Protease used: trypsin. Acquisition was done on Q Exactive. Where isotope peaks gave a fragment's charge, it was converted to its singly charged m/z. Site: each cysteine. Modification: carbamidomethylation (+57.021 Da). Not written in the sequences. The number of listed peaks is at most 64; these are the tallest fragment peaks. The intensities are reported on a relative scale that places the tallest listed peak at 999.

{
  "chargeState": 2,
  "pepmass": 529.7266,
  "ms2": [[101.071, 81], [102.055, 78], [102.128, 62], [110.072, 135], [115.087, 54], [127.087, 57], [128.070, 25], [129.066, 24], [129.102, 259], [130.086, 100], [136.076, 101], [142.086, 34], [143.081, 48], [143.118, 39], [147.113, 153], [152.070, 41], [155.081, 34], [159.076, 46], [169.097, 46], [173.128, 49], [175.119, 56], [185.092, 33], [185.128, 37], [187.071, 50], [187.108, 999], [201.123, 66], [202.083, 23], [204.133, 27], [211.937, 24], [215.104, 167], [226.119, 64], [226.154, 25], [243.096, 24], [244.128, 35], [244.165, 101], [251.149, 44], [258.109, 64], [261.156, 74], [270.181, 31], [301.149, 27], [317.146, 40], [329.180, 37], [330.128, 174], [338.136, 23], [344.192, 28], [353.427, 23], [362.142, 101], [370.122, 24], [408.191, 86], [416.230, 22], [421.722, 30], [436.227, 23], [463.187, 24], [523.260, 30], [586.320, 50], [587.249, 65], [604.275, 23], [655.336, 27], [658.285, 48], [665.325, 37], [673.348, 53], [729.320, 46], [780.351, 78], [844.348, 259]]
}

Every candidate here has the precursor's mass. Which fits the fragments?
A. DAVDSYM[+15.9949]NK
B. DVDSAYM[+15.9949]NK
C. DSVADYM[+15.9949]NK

Final answer: B, DVDSAYM[+15.9949]NK.

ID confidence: 98%
Explained peaks: a2 at 187.108 | y7 at 844.348 | y1-18 at 129.102 | b3 at 330.128 | b2 at 215.104 | y1 at 147.113 | Y immonium at 136.076 | y1-17 at 130.086 | y3 at 408.191 | y7-64 at 780.351 | y2 at 261.156 | y6 at 729.320 | int SA at 159.076 | y6-64 at 665.325 | y2-17 at 244.128 | y3-64 at 344.192